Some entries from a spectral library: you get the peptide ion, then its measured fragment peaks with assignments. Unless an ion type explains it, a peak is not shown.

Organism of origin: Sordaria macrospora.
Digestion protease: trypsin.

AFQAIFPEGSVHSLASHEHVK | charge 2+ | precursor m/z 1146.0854
200.103 4 int(QA)
219.113 4 b2
276.135 4 int(FQ)
313.187 3 int(QAI)
347.171 25 b3
383.241 5 y3
418.208 51 b4
503.296 7 a5
512.282 3 y4
514.265 6 b5-NH3
531.291 19 b5
649.341 4 y5
678.361 8 b6
736.371 6 y6
807.405 23 y7
871.941 3 y16-H2O²⁺
880.939 14 y16²⁺
920.492 4 y8
937.483 4 y17²⁺
972.993 3 y18²⁺
1007.525 9 y9
1023.486 4 b19²⁺
1030.500 3 b10-H2O
1073.020 3 b20²⁺
1137.075 4 precursor-H2O²⁺
1243.651 5 y11
1284.639 3 b12
1330.696 3 y12
1387.708 12 y13
1516.740 5 y14
1595.791 9 y15-H2O
1613.804 100 y15
1760.870 37 y16
1761.851 10 b17-H2O
Chance of being right: 99%

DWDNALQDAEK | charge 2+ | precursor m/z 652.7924
102.055 5 Imm-E
129.102 10 y1-H2O
130.086 7 y1-NH3
147.113 14 y1
186.087 5 int(NA)
230.077 4 int(DN)
242.150 3 int(LQ)
244.092 4 int(QD)
258.145 5 y2-H2O
274.118 100 a2
276.155 8 y2
284.103 24 b2-H2O
301.114 14 int(DNA)
347.192 17 y3
357.178 3 int(LQD)
414.197 5 int(DNAL)
417.140 11 b3
428.213 3 int(ALQD)
462.218 27 y4
514.153 3 b4-NH3
572.264 6 y5-H2O
573.252 12 y5-NH3
585.191 6 b5-NH3
590.278 25 y5
602.225 14 b5
703.362 55 y6
774.398 30 y7
871.413 7 y8-NH3
888.441 36 y8
985.452 6 y9-H2O
986.441 15 y9-NH3
1003.467 78 y9
Chance of being right: 99%

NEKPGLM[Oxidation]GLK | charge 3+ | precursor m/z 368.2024
84.045 16 Imm-E-H2O
84.081 82 Imm-K-NH3
86.097 100 Imm-L/I
87.056 45 a1
102.056 20 Imm-E
129.102 99 y1-H2O
130.086 35 y1-NH3
147.113 64 y1
155.081 22 int(PG)
159.113 7 y3²⁺
205.064 6 int(M[Oxidation]G)
216.097 13 a2
260.195 6 y2
268.165 9 int(PGL)
317.218 83 y3
318.148 16 int(GLM[Oxidation])
334.210 54 y7-CH4SO²⁺
355.158 12 b3-NH3
366.210 72 y7²⁺
398.255 4 y8-CH4SO²⁺
400.255 49 y4-CH4SO
415.199 14 int(PGLM[Oxidation])
422.200 6 b8²⁺
430.256 17 y8²⁺
464.253 75 y4
509.234 7 b5-NH3
513.340 5 y5-CH4SO
570.361 27 y6-CH4SO
634.356 37 y6
667.413 67 y7-CH4SO
731.411 77 y7
Chance of being right: 99%

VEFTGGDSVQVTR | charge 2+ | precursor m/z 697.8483
159.076 1 int(TG)
175.119 6 y1
201.123 35 a2
221.128 18 int(FT-CO)
229.118 67 b2
231.112 5 int(FT-H2O)
249.123 17 int(FT)
276.166 9 y2
277.118 2 int(EF)
331.124 3 int(TGGD)
375.235 8 y3
376.186 6 b3
459.223 1 b4-H2O
477.233 3 b4
486.266 1 y4-NH3
503.293 15 y4
602.361 7 y5
689.393 25 y6
804.424 11 y7
861.440 25 y8
918.465 100 y9
1001.497 3 y10-H2O
1019.508 69 y10
1166.582 42 y11
1277.602 2 y12-H2O
1295.612 1 y12
Chance of being right: 99%